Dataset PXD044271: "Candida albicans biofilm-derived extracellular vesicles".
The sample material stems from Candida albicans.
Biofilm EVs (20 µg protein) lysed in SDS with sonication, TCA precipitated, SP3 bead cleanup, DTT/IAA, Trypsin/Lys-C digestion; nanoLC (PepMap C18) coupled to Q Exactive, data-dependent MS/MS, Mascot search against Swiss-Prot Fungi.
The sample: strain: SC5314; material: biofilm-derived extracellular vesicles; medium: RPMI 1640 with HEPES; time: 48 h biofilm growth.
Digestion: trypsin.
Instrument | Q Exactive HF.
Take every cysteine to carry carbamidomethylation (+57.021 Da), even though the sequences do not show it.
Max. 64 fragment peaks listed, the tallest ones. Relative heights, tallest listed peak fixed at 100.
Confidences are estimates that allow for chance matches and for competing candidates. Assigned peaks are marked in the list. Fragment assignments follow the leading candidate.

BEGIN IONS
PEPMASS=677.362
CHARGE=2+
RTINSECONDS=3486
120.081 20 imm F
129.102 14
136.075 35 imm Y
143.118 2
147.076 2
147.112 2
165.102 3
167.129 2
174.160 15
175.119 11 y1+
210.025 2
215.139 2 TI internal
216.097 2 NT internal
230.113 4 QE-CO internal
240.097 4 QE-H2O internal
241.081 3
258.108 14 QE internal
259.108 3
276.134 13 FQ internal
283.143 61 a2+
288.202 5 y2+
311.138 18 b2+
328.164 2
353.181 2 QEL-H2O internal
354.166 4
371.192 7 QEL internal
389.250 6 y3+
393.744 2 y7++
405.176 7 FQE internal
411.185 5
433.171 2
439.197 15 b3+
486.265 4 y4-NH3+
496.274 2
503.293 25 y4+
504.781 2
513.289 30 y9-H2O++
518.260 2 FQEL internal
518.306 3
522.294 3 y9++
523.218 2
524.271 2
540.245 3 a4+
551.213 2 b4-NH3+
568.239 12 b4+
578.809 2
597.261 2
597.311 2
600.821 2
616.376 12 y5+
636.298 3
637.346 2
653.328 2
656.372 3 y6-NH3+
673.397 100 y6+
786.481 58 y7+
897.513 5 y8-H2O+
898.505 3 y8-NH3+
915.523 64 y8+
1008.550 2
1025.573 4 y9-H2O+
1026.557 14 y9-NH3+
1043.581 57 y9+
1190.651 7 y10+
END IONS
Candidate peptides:
- YFQELGINTIR 99%
Modifications: none
Formula: C62H96N16O18
Monoisotopic mass: 1352.7089 Da
Source protein: 1,3-beta-glucanosyltransferase PGA4 (PGA4, Q5AJY5)